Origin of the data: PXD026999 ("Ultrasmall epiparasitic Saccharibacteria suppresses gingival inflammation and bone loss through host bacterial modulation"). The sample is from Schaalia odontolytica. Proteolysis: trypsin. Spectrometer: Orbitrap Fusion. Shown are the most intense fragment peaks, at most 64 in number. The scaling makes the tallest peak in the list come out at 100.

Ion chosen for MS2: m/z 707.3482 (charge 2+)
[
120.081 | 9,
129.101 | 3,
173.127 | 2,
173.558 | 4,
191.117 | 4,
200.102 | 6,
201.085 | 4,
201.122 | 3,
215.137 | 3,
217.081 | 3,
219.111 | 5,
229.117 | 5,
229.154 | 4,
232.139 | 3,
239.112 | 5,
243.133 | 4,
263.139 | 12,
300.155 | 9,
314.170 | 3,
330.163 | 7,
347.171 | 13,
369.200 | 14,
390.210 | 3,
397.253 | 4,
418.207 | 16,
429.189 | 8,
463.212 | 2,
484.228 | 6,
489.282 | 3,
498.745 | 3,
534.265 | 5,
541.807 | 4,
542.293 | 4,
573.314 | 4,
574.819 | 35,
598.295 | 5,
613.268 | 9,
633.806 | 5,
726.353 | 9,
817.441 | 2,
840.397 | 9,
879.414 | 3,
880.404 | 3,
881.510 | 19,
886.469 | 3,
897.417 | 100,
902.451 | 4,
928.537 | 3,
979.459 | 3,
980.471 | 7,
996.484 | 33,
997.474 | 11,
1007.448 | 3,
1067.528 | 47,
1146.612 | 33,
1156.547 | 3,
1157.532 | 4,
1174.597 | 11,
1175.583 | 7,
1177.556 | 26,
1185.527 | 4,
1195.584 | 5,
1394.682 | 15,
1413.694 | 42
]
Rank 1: FAQAVGNLEDHGR (99%)
Molecular formula: C60H92N20O20 | Intensity explained: 61% | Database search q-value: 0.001 | From protein: Large ribosomal subunit protein uL29 (rpmC, A0A0V8RY59) | Observed mass: 1412.682 Da | Residues whose order the peaks leave open: G12-R13
Fragment annotation:
232.139 → y2
369.200 → y3
484.228 → y4
613.268 → y5
726.353 → y6
840.397 → y7
897.417 → y8
996.484 → y9
498.745 → y9++
1067.528 → y10
534.265 → y10++
1195.584 → y11
598.295 → y11++
633.806 → y12++
219.111 → b2
347.171 → b3
418.207 → b4
879.414 → y8-H2O
880.404 → y8-NH3
979.459 → y9-NH3
1177.556 → y11-H2O
191.117 → a2
390.210 → a4
1413.694 → p
200.102 → int(AQ)
215.137 → int(LE-CO)
243.133 → int(LE)
120.081 → immonium F